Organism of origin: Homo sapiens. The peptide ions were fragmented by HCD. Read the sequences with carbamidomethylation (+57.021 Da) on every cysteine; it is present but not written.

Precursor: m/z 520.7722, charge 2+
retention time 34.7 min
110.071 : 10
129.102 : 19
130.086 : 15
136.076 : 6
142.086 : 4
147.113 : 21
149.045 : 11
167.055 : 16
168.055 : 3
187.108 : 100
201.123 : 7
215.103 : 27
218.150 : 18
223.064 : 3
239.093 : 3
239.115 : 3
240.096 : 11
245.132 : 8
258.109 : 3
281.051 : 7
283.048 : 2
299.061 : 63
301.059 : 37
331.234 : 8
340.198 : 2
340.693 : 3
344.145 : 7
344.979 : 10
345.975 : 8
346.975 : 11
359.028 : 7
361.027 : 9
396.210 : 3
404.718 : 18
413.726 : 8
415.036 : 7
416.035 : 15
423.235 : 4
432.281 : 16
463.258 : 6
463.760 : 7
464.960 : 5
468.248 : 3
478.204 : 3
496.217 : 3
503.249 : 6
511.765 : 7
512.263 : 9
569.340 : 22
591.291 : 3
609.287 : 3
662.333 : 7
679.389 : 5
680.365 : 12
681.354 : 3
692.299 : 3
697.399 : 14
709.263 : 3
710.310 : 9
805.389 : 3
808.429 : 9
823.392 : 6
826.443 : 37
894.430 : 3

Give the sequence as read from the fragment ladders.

Since the precursor at m/z 520.7722 has charge 2+, its neutral mass is 1039.530 Da.

The y-ion series, read from the C-terminus, with a start of 19.018 (water plus a proton):
y1 147.113: +128.095 = K
y2 218.150: +71.037 = A
y3 331.234: +113.084 = L/I
y4 432.281: +101.047 = T
y5 569.340: +137.059 = H
y6 697.399: +128.059 = Q
y7 826.443: +129.044 = E
From the final y ion to the full peptide (MH+): 214.09 = a gap (could be D + V, in either order)

Series: b; read from: N-terminus; start: a proton (1.007):
b2 215.103: +214.096 = a gap (could be D + V, in either order)
b3 344.145: +129.042 = E
b? 710.310: +366.165 = an unassigned stretch
b? 823.392: +113.082 = L/I
b? 894.430: +71.038 = A
Interval from the last b ion to the full peptide (MH+ less H2O): 128.10 = K

Reading, N- to C-terminus: <gap 214.096>EQHTLAK (unresolved stretches are given as masses). Mass does not tell L from I, so L stands for either.

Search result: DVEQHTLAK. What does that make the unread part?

The gap of 214.096 is DV, calculated 214.095.
Whole peptide: calculated 1039.530 Da, measured 1039.530.

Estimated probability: 0.99
Peak identities: {"immonium H": 110.07, "y1-H2O+": 129.10, "y1-NH3+": 130.09, "y1+": 147.11, "a2+": 187.11, "y2-NH3+": 201.12, "b2+": 215.10, "y2+": 218.15, "int HT": 239.12, "int EQ-H2O": 240.10, "int EQ": 258.11, "y3+": 331.23, "y6-H2O++": 340.20, "y6-NH3++": 340.69, "b3+": 344.15, "y7-H2O++": 404.72, "y7++": 413.73, "int HTLA": 423.24, "y4+": 432.28, "y8++": 463.26, "y8++ 13C": 463.76, "int EQHT": 496.22, "p-H2O++": 511.77, "p-NH3++": 512.26, "y5+": 569.34, "y6-H2O+": 679.39, "b6-H2O+": 692.30, "y6+": 697.40, "b6+": 710.31, "b7-H2O+": 805.39, "y7-H2O+": 808.43, "b7+": 823.39, "y7+": 826.44, "b8+": 894.43}